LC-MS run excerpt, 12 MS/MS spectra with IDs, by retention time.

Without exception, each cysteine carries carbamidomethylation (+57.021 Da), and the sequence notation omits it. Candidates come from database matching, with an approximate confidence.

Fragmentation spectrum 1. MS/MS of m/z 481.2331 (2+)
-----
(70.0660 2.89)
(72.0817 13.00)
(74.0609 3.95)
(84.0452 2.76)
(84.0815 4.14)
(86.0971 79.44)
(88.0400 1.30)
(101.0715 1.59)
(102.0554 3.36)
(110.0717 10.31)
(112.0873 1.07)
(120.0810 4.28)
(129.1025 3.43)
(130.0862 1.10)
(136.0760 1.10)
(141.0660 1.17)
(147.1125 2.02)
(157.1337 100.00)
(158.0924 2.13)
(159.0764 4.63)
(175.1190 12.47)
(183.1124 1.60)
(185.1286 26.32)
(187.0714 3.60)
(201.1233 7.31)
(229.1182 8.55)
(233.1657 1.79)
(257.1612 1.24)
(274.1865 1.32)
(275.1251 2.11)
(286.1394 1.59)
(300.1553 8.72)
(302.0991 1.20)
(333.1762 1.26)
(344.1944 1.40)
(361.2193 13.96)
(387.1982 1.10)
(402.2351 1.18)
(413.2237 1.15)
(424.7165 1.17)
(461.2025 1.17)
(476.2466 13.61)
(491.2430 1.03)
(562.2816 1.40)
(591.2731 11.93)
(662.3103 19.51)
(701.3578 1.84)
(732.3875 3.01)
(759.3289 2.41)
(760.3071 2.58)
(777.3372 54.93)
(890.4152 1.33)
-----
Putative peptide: ALDADDSVR, high
Mods: none
Stretches of unproven order: none
Peak identities: 72.0817: Imm-V, 86.0971: Imm-L/I, 88.0400: Imm-D, 112.0873: Imm-R-NH3, 157.1337: a(2), 158.0924: y(1)-NH3, 159.0764: int. DA-CO, 175.1190: y(1), 185.1286: b(2), 187.0714: int. DA, 257.1612: y(2)-NH3, 274.1865: y(2), 300.1553: b(3), 302.0991: int. DAD, 344.1944: y(3)-NH3, 361.2193: y(3), 476.2466: y(4), 591.2731: y(5), 662.3103: y(6), 759.3289: y(7)-H2O, 760.3071: y(7)-NH3, 777.3372: y(7), 890.4152: y(8)
Likely interfering peptide: VEGLASAGEK, 2+, precursor 480.75. Ions: 147.1125: y(1), 229.1182: b(2), 286.1394: b(3), 333.1762: y(3), 491.2430: y(5), 562.2816: y(6), 732.3875: y(8)

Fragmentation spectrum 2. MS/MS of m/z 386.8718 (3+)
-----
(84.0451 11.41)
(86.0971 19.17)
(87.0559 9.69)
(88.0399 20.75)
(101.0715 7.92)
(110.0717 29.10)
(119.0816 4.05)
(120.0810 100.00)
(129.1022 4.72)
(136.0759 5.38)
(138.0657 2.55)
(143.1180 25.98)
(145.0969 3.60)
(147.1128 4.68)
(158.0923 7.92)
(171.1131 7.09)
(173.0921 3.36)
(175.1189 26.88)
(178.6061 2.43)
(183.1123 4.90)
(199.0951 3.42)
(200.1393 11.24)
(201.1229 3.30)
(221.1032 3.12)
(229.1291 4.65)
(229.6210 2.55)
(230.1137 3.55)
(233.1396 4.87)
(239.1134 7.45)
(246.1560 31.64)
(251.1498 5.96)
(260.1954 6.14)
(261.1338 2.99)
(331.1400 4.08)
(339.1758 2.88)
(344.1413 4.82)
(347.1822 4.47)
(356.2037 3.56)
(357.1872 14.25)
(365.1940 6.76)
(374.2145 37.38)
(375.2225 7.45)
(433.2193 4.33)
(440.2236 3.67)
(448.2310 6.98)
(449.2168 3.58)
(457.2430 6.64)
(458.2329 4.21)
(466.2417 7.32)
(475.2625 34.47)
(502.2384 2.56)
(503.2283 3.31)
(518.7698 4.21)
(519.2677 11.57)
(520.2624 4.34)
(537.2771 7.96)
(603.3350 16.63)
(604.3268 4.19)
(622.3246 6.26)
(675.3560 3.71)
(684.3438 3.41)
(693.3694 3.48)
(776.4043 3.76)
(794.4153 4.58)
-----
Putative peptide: NLHTAFTQAR, high
Mods: none
Stretches of unproven order: N1-H3
Peak identities: 84.0451: Imm-Q-NH3, 86.0971: Imm-L/I, 87.0559: a(1), 101.0715: Imm-Q, 110.0717: Imm-H, 120.0810: Imm-F, 145.0969: int. TA-CO, 158.0923: y(1)-NH3, 173.0921: int. TA, 175.1189: y(1), 200.1393: a(2), 221.1032: int. HT-H2O, 229.1291: y(2)-NH3, 229.6210: y(4)-NH3^2, 230.1137: int. TQ, 239.1134: int. HT, 246.1560: y(2), 251.1498: int. LH, 356.2037: y(3)-H2O, 357.1872: y(3)-NH3, 365.1940: b(3), 374.2145: y(3), 448.2310: b(4)-H2O, 449.2168: b(4)-NH3, 458.2329: y(4)-NH3, 466.2417: b(4), 475.2625: y(4), 519.2677: b(5)-H2O, 537.2771: b(5), 604.3268: y(5)-H2O, 622.3246: y(5), 675.3560: y(6)-H2O, 684.3438: b(6), 693.3694: y(6), 776.4043: y(7)-H2O, 794.4153: y(7)

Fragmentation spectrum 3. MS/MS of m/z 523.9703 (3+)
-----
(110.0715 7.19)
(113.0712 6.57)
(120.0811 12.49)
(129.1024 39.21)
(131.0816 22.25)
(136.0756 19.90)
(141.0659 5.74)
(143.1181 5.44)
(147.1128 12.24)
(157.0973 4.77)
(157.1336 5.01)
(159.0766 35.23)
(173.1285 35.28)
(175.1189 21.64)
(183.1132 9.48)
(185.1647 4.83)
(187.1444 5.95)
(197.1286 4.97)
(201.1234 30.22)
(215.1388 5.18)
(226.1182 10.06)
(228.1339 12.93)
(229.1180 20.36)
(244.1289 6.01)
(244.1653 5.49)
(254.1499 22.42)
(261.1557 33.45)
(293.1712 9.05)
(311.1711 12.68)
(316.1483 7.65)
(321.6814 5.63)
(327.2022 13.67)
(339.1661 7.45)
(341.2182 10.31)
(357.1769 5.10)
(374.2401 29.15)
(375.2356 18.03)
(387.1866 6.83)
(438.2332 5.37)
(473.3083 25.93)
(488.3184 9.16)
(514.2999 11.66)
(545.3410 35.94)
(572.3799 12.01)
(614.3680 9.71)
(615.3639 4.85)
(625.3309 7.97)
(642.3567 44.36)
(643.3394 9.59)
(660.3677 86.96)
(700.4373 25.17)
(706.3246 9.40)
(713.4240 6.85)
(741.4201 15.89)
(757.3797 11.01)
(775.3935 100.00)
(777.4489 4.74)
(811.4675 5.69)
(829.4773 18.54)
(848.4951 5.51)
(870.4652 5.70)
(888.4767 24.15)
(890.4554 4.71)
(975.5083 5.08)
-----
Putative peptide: KIASNAGVEGAVVINK, high
Mods: none
Stretches of unproven order: K1-N5, G10-A11
Peak identities: 129.1024: y(1)-H2O, 131.0816: y(2)^2, 147.1128: y(1), 228.1339: int. AGV, 244.1289: y(2)-NH3, 261.1557: y(2), 293.1712: b(6)^2, 321.6814: b(7)^2, 327.2022: int. VIN, 357.1769: int. AGVE, 374.2401: y(3), 473.3083: y(4), 514.2999: b(5), 572.3799: y(5), 625.3309: b(7)-NH3, 642.3567: b(7), 700.4373: y(7), 741.4201: b(8), 811.4675: y(8)-H2O, 829.4773: y(8), 870.4652: b(9)

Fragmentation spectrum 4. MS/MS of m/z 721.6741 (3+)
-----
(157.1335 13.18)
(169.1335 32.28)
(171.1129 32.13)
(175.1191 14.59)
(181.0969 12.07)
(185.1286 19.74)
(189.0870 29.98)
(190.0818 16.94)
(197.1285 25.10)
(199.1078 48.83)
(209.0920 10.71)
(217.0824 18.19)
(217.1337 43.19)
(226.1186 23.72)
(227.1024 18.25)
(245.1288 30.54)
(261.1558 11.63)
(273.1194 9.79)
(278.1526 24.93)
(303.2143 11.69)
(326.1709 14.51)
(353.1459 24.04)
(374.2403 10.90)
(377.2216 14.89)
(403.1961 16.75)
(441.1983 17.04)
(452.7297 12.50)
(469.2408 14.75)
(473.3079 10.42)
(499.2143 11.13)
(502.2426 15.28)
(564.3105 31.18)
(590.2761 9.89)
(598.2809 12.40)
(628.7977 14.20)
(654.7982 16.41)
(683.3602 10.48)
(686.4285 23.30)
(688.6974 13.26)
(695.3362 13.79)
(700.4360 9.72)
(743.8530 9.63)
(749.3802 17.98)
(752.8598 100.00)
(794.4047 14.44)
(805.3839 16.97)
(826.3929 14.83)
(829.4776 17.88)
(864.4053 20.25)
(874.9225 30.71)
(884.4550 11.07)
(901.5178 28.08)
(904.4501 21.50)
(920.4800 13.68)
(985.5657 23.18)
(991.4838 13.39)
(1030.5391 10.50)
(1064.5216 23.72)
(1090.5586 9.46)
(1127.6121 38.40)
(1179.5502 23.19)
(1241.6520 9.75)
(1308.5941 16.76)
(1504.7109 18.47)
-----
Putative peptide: SEPTPFPVEDSIDTSEEKR, high
Mods: none
Stretches of unproven order: S1-E2, P3-T4, P7-V8, S11-I12, T14-E17
Peak identities: 175.1191: y(1), 189.0870: a(2), 217.0824: b(2), 303.2143: y(2), 326.1709: int. PVE, 441.1983: int. PVED, 590.2761: y(10)^2, 654.7982: y(11)^2, 743.8530: y(13)-H2O^2, 749.3802: y(6), 752.8598: y(13)^2, 826.3929: y(14)^2, 864.4053: y(7), 874.9225: y(15)^2, 1064.5216: y(9), 1179.5502: y(10), 1308.5941: y(11), 1504.7109: y(13)
Likely interfering peptide: VPQGSEPVKNPEGSAPLVVMK, 3+, precursor 721.72. Ions: 197.1285: b(2), 278.1526: y(2), 377.2216: y(3), 469.2408: b(5), 598.2809: b(6), 686.4285: y(6), 695.3362: b(7), 794.4047: b(8), 901.5178: y(9), 1127.6121: y(11), 1241.6520: y(12)

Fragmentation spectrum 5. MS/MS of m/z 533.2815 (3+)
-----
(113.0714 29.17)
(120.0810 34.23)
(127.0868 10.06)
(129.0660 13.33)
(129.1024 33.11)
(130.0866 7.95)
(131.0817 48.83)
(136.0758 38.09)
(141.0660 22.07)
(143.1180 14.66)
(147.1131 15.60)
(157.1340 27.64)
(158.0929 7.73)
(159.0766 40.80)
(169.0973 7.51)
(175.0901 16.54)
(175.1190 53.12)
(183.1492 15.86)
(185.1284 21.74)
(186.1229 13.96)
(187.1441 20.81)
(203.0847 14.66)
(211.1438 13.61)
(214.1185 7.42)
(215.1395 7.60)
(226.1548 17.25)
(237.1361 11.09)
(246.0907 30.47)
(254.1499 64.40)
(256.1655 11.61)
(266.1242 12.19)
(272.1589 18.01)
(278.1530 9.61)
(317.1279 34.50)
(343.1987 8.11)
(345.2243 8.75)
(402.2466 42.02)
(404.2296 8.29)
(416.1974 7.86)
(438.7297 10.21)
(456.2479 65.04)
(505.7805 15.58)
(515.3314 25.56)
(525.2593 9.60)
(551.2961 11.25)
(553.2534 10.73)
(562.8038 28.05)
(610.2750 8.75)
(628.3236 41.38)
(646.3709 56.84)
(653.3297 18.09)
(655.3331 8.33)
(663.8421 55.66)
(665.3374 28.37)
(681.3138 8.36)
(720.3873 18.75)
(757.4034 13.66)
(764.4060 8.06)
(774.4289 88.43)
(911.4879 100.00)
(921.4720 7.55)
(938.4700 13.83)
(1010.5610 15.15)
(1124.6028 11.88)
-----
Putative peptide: GTLAMNVHQMLGGIR, high
Mods: none
Stretches of unproven order: G1-T2, G13-I14
Peak identities: 131.0817: a(2), 141.0660: b(2)-H2O, 157.1340: int. LA-CO, 158.0929: y(1)-NH3, 159.0766: b(2), 175.0901: int. AM-CO, 175.1190: y(1), 185.1284: int. LA, 186.1229: int. NV-CO, 187.1441: int. TL-CO, 203.0847: int. AM, 214.1185: int. NV, 215.1395: int. TL, 237.1361: int. VH, 246.0907: int. MN, 254.1499: b(3)-H2O, 266.1242: int. HQ, 272.1589: b(3), 317.1279: int. AMN, 343.1987: b(4), 345.2243: y(3), 402.2466: y(4), 416.1974: int. AMNV, 456.2479: y(8)^2, 505.7805: y(9)^2, 515.3314: y(5), 562.8038: y(10)^2, 628.3236: y(11)^2, 646.3709: y(6), 655.3331: y(12)-NH3^2, 663.8421: y(12)^2, 720.3873: y(13)^2, 757.4034: y(7)-NH3, 774.4289: y(7), 911.4879: y(8), 1010.5610: y(9), 1124.6028: y(10)

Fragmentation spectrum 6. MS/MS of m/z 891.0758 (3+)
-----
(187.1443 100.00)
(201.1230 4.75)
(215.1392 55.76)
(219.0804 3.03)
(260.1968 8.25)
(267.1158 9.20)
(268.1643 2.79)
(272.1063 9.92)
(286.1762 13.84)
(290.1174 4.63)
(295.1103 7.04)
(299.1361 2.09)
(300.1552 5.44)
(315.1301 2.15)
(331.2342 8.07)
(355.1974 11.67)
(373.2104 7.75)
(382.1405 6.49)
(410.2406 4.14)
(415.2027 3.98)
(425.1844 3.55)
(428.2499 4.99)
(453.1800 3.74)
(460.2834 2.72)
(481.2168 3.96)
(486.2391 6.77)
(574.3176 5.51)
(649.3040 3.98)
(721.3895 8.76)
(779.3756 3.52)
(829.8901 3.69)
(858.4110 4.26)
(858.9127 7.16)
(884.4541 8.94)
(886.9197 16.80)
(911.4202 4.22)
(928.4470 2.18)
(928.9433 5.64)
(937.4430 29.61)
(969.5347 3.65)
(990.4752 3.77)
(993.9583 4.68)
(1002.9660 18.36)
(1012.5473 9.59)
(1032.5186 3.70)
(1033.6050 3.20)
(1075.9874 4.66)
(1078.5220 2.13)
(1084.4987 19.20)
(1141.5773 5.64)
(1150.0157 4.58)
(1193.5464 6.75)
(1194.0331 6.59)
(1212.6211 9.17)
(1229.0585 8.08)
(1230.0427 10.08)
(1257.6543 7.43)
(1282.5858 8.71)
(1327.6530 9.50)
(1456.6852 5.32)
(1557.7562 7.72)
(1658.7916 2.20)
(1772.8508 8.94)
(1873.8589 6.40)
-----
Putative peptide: TLASMYMTGGTTEDAEKYFNEALK, fairly high
Mods: none
Stretches of unproven order: T1-L2, L23-K24
Peak identities: 187.1443: a(2), 215.1392: b(2), 219.0804: int. SM, 260.1968: y(2), 267.1158: int. MY-CO, 268.1643: b(3)-H2O, 272.1063: int. ASM-H2O, 286.1762: b(3), 290.1174: int. ASM, 295.1103: int. MY, 315.1301: int. NEA, 331.2342: y(3), 355.1974: b(4)-H2O, 373.2104: b(4), 382.1405: int. SMY, 425.1844: int. YFN, 453.1800: int. ASMY, 460.2834: y(4), 486.2391: b(5)-H2O, 574.3176: y(5), 649.3040: b(6)-H2O, 721.3895: y(6), 779.3756: y(13)^2, 829.8901: y(14)^2, 858.4110: y(15)^2, 858.9127: y(15)^2 M+1, 884.4541: y(7), 886.9197: y(16)^2, 928.4470: y(17)-H2O^2, 928.9433: y(17)-NH3^2, 937.4430: y(17)^2, 993.9583: y(18)-H2O^2, 1002.9660: y(18)^2, 1012.5473: y(8), 1075.9874: y(19)-NH3^2, 1084.4987: y(19)^2, 1141.5773: y(9), 1150.0157: y(20)^2, 1193.5464: y(21)^2, 1212.6211: y(10), 1229.0585: y(22)^2, 1327.6530: y(11), 1456.6852: y(12), 1557.7562: y(13), 1658.7916: y(14), 1772.8508: y(16)

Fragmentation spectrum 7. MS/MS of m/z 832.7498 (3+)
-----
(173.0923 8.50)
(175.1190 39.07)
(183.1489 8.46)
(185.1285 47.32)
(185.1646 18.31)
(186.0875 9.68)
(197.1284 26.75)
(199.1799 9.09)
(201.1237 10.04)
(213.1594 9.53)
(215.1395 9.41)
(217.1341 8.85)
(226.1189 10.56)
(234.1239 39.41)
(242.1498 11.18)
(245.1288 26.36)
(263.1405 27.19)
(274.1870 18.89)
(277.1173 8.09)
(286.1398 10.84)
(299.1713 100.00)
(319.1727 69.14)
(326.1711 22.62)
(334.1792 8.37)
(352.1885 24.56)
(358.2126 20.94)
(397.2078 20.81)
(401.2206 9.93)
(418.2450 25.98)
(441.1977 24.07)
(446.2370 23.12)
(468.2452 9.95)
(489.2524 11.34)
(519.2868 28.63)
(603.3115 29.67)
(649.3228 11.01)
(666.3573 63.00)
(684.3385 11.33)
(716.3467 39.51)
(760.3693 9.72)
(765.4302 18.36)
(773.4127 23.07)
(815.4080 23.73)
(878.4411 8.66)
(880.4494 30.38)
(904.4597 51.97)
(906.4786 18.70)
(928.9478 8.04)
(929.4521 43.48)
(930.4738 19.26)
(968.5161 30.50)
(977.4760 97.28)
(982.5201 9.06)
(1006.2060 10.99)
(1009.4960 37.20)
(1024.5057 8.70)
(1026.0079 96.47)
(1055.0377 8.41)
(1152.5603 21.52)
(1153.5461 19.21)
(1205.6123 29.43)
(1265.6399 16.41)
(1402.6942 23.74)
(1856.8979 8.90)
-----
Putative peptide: LANFPPPELDHIQFLCAVDGSR, high
Mods: only the fixed ones
Stretches of unproven order: L1-A2, P7-D10, F14-D19, G20-S21
Peak identities: 175.1190: y(1), 185.1285: b(2), 245.1288: y(2)-NH3, 286.1398: int. AVD, 299.1713: b(3), 319.1727: y(3), 418.2450: a(4), 446.2370: b(4), 649.3228: int. PPPELD, 928.9478: y(16)^2, 977.4760: y(17)^2, 1024.5057: y(9), 1026.0079: y(18)^2, 1152.5603: y(10), 1265.6399: y(11), 1402.6942: y(12), 1856.8979: y(16)

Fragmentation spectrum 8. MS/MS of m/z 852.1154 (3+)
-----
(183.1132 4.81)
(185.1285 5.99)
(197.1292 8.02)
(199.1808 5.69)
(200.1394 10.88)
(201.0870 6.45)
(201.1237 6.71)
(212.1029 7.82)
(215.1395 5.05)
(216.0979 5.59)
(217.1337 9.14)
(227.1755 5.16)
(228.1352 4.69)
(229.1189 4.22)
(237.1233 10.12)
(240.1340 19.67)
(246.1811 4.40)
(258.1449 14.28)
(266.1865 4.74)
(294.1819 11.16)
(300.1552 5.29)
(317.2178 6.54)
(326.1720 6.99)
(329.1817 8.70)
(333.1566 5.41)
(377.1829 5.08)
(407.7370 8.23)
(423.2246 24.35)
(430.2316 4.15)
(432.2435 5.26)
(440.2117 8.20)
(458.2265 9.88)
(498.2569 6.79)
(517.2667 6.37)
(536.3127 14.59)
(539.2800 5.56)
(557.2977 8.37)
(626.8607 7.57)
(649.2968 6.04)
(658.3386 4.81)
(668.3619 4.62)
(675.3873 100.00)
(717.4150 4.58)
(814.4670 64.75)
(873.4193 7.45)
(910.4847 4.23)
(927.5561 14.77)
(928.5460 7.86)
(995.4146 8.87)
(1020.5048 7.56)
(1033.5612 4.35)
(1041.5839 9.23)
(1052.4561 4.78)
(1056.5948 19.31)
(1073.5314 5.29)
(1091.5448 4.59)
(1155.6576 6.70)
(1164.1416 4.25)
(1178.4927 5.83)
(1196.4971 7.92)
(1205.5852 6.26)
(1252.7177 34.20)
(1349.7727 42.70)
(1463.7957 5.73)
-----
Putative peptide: GSLAEVTSQFANPPVELPATLDAVK, high
Mods: none
Stretches of unproven order: G1-L3, S8-Q9, A19-L21, V24-K25
Peak identities: 183.1132: int. SL-H2O, 185.1285: int. LA, 197.1292: int. PV, 201.0870: int. AE, 201.1237: int. SL, 212.1029: int. NP, 215.1395: int. TL, 216.0979: int. SQ, 229.1189: int. EV, 240.1340: b(3)-H2O, 246.1811: y(2), 258.1449: b(3), 294.1819: int. PPV, 300.1552: int. AEV, 317.2178: y(3), 326.1720: int. PVE, 329.1817: b(4), 333.1566: int. FAN, 407.7370: y(8)^2, 423.2246: int. PPVE, 430.2316: a(5), 432.2435: y(4), 440.2117: b(5)-H2O, 458.2265: b(5), 498.2569: int. PATLD, 539.2800: b(6)-H2O, 557.2977: b(6), 626.8607: y(12)^2, 658.3386: b(7), 675.3873: y(13)^2, 717.4150: y(7), 814.4670: y(8), 873.4193: b(9), 927.5561: y(9), 1020.5048: b(10), 1056.5948: y(10), 1073.5314: b(11)-H2O, 1091.5448: b(11), 1155.6576: y(11), 1205.5852: b(12), 1252.7177: y(12), 1349.7727: y(13), 1463.7957: y(14)

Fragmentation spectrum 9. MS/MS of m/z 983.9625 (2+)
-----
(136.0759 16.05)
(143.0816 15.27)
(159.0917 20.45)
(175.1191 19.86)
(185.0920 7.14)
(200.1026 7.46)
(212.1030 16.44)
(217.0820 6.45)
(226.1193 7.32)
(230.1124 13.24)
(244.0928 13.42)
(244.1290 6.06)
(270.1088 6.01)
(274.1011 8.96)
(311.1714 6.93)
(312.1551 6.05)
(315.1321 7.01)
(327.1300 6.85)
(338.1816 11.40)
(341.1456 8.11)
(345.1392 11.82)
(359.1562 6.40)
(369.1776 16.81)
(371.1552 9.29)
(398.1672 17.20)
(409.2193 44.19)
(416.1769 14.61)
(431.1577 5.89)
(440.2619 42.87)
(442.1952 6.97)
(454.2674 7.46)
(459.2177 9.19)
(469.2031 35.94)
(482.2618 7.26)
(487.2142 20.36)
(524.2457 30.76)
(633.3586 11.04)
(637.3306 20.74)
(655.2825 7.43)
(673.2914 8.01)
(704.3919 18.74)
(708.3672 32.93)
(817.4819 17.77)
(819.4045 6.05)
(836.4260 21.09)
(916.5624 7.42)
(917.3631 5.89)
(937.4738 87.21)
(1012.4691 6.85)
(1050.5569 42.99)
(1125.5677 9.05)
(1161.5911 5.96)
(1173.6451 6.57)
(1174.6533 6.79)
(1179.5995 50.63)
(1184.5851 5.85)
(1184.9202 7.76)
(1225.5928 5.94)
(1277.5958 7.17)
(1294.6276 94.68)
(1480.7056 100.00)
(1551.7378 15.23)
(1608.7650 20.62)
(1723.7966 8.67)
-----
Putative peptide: AATDGAWDEITQALDAYR, high
Mods: none
Stretches of unproven order: none
Peak identities: 136.0759: Imm-Y, 143.0816: b(2), 159.0917: Imm-W, 175.1191: y(1), 200.1026: int. QA, 212.1030: int. TQ-H2O, 217.0820: int. TD, 226.1193: b(3)-H2O, 230.1124: int. TQ, 244.0928: int. DGA, 244.1290: b(3), 274.1011: int. TDG, 338.1816: y(2), 341.1456: b(4)-H2O, 345.1392: int. ATDG, 359.1562: b(4), 398.1672: b(5)-H2O, 409.2193: y(3), 416.1769: b(5), 431.1577: int. WDE, 459.2177: a(6), 469.2031: b(6)-H2O, 487.2142: b(6), 524.2457: y(4), 637.3306: y(5), 655.2825: b(7)-H2O, 673.2914: b(7), 708.3672: y(6), 819.4045: y(7)-NH3, 836.4260: y(7), 917.3631: b(9), 937.4738: y(8), 1050.5569: y(9), 1161.5911: y(10)-H2O, 1179.5995: y(10), 1277.5958: y(11)-NH3, 1294.6276: y(11), 1480.7056: y(12), 1551.7378: y(13), 1608.7650: y(14), 1723.7966: y(15)

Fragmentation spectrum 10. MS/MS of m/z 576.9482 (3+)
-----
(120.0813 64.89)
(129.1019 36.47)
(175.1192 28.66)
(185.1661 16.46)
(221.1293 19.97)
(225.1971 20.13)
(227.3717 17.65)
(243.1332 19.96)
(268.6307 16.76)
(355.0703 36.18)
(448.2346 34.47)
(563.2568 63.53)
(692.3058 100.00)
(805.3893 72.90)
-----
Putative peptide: TFSEAFAAVLEDAMAR, fairly high
Mods: none
Stretches of unproven order: T1-V9, A13-A15
Peak identities: 120.0813: Imm-F, 175.1192: y(1), 221.1293: a(2), 243.1332: int. LE, 448.2346: y(4), 563.2568: y(5), 692.3058: y(6), 805.3893: y(7)

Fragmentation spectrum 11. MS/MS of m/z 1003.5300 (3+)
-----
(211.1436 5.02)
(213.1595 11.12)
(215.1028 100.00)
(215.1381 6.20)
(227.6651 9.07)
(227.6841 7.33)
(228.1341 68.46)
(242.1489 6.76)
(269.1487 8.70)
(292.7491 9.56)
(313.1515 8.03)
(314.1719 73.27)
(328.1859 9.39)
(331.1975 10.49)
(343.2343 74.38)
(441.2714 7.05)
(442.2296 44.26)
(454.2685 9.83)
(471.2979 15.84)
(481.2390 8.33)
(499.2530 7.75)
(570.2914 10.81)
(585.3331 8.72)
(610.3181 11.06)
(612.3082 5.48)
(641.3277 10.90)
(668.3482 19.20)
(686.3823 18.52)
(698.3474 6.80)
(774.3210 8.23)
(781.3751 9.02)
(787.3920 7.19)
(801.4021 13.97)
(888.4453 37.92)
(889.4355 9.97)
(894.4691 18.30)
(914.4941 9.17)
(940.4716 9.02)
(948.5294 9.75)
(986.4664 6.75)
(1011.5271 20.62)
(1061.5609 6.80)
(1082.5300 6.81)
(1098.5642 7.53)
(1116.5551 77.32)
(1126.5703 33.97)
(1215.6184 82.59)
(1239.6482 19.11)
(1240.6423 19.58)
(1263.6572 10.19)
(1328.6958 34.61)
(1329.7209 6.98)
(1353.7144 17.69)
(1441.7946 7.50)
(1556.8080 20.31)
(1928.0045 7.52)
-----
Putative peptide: DVVQPAGSSVAAGTLVDLIVLDSDTNQPVK, high
Mods: none
Stretches of unproven order: D1-V2, P5-A6, G7-V10, G13-L15, L21-D22, P28-K30
Peak identities: 213.1595: int. LV, 215.1028: b(2), 215.1381: int. TL, 228.1341: int. VQ, 242.1489: int. VAA, 313.1515: int. PAGS, 314.1719: b(3), 328.1859: int. LVD, 343.2343: y(3), 441.2714: int. LVDL, 442.2296: b(4), 454.2685: y(4)-NH3, 471.2979: y(4), 499.2530: int. PAGSSV, 585.3331: y(5), 610.3181: b(6), 686.3823: y(6), 801.4021: y(7), 888.4453: y(8), 940.4716: b(10), 1011.5271: b(11), 1082.5300: b(12), 1098.5642: y(10)-H2O, 1116.5551: y(10), 1215.6184: y(11), 1328.6958: y(12), 1353.7144: b(15), 1441.7946: y(13), 1556.8080: y(14)

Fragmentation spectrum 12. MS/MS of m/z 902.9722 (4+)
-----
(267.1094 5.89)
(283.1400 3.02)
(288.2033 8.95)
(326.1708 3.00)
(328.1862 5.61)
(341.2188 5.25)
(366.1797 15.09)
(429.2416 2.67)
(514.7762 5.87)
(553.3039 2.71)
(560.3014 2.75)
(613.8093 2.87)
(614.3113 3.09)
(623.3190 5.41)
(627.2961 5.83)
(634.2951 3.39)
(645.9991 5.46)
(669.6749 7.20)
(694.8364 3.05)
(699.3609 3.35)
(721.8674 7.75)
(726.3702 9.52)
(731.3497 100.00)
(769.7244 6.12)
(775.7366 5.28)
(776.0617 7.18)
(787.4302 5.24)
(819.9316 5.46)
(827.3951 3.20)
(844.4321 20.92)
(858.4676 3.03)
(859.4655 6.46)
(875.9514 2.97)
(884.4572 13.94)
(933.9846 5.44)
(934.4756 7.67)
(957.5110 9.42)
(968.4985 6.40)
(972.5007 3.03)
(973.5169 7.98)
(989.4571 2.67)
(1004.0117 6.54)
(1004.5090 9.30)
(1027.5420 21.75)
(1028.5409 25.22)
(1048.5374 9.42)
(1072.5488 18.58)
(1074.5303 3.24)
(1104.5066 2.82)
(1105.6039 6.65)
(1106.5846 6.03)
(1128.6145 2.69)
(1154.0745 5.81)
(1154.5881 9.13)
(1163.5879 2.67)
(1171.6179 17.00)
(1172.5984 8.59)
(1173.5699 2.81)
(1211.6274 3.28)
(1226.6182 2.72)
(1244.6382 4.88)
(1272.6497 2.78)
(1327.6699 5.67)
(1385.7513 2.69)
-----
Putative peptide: EHLEEGVLHSLPTPVEVSAAQTLVDLIPGAEMAR, fairly high
Mods: none
Stretches of unproven order: E1-H2, L3-L11, P12-T13, P14-V15, S18-A20, G29-R34
Peak identities: 267.1094: b(2), 326.1708: int. PVE, 328.1862: int. VEV, 366.1797: y(7)^2, 613.8093: b(11)-H2O^2, 614.3113: b(11)-H2O^2 M+1, 634.2951: y(6), 699.3609: b(20)^3, 721.8674: b(13)^2, 731.3497: y(7), 775.7366: b(22)^3, 819.9316: b(15)^2, 844.4321: y(8), 884.4572: b(16)^2, 933.9846: b(17)^2, 957.5110: y(9), 968.4985: b(18)-H2O^2, 1004.0117: b(19)-H2O^2, 1004.5090: b(19)-H2O^2 M+1, 1048.5374: b(20)^2, 1072.5488: y(10), 1154.0745: b(22)-H2O^2, 1154.5881: y(11)-NH3, 1171.6179: y(11), 1226.6182: b(11)-H2O, 1244.6382: b(11), 1385.7513: y(13)
Likely interfering peptide: QGLAQDDVFESIEAEVNAQVDQAVK, 3+, precursor 901.77. Ions: 560.3014: y(5), 787.4302: y(7), 827.3951: b(8), 858.4676: y(8)

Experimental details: Species of origin: Myxococcus xanthus DK 1622. The study asks how PilY1 and four minor pilins contribute to type IVa pilus extension in Myxococcus xanthus. Label-free proteomics was used on whole-cell extracts of cells grown on CTT agar and on pull-downs of tagged PilY1.3 or PilW3 against tagged GFP controls, to find interaction partners within the pilus machine. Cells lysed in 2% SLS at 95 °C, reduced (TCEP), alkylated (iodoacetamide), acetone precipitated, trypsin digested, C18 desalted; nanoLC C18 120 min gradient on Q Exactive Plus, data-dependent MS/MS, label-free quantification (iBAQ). Recorded for this sample: strain: DK1622 derivative. The proteins underwent trypsin digestion.